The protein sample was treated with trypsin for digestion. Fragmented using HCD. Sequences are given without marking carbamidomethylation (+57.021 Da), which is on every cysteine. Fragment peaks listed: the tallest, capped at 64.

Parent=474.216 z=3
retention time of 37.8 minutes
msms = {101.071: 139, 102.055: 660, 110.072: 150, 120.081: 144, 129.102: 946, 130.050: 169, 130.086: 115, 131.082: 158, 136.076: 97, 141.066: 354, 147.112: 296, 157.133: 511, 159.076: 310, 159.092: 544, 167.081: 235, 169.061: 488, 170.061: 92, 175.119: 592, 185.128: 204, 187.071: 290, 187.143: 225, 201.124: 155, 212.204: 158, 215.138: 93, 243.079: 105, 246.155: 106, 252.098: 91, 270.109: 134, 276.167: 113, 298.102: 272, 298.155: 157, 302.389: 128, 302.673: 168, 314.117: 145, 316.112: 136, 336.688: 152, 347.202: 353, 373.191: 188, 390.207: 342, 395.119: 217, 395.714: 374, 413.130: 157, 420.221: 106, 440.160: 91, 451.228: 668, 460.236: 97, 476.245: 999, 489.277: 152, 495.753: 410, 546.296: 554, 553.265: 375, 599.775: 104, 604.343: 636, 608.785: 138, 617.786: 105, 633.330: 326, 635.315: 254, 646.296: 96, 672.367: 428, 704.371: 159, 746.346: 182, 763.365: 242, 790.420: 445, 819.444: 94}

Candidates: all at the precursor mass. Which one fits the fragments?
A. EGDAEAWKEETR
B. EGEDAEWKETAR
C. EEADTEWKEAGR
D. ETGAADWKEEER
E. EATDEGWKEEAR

Selected: B, EGEDAEWKETAR. For the b and y ions, the match counts are 6 for A, 15 for B, 2 for C, 2 for D and 3 for E.

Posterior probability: 99%
Fragment assignments: 102.055 = a1; 159.076 = a2; 159.092 = Imm-W; 169.061 = b2-H2O; 170.061 = b2-H2O 13C; 175.119 = y1; 187.071 = b2; 246.155 = y2; 298.102 = b3-H2O; 302.673 = y5++; 316.112 = b3; 347.202 = y3; 395.714 = y6++; 413.130 = b4-H2O; 451.228 = y7-H2O++; 460.236 = y7++; 476.245 = y4; 495.753 = y8++; 553.265 = y9++; 604.343 = y5; 608.785 = y10-H2O++; 617.786 = y10++; 646.296 = y11++; 790.420 = y6